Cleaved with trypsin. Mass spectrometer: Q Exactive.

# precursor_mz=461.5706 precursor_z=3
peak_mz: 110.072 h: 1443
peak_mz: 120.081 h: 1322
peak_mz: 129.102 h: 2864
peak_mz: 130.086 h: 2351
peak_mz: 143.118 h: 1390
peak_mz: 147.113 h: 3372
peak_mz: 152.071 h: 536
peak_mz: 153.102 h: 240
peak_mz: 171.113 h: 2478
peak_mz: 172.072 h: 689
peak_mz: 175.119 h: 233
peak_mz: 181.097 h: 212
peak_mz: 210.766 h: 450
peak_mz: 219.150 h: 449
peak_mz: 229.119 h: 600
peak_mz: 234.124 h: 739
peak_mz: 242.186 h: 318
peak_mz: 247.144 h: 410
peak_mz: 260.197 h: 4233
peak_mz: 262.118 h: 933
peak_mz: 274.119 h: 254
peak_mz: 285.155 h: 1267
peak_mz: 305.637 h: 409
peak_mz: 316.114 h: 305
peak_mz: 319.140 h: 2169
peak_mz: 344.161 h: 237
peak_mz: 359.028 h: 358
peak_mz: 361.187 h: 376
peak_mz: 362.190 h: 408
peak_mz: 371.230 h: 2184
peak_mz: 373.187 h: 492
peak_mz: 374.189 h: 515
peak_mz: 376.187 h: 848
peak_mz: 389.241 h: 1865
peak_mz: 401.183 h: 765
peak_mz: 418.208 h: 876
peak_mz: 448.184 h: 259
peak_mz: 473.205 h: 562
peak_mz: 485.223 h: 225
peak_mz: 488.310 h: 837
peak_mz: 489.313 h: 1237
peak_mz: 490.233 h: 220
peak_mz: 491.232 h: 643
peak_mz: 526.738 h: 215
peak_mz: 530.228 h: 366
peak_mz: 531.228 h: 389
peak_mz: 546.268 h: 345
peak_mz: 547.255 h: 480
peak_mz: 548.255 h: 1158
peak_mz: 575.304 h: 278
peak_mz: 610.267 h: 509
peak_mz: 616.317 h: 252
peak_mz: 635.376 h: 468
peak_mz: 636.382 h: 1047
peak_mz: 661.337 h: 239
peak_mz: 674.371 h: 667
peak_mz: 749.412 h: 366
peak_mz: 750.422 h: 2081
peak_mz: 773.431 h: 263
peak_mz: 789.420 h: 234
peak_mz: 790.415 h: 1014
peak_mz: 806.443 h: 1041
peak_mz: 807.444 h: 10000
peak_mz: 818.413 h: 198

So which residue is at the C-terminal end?
It is lysine (K).

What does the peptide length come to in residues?
Residues: 12.

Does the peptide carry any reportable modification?
Yes, the peptide has oxidation on M2.

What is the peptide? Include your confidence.
PM(+15.99)VEHVVDEALK
Conf.: 95%

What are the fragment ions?
147.11 [y(1)], 260.20 [y(2)], 575.30 [y(5)], 674.37 [y(6)], 773.43 [y(7)], 344.16 [b(3)], 473.21 [b(4)], 610.27 [b(5)], 305.64 [b(5)++], 526.74 [b(9)++], 129.10 [y(1)-H2O], 130.09 [y(1)-NH3], 242.19 [y(2)-H2O], 181.10 [b(2)-CH4SO], 546.27 [b(5)-CH4SO], 316.11 [internal-DEA], 110.07 [Imm-H]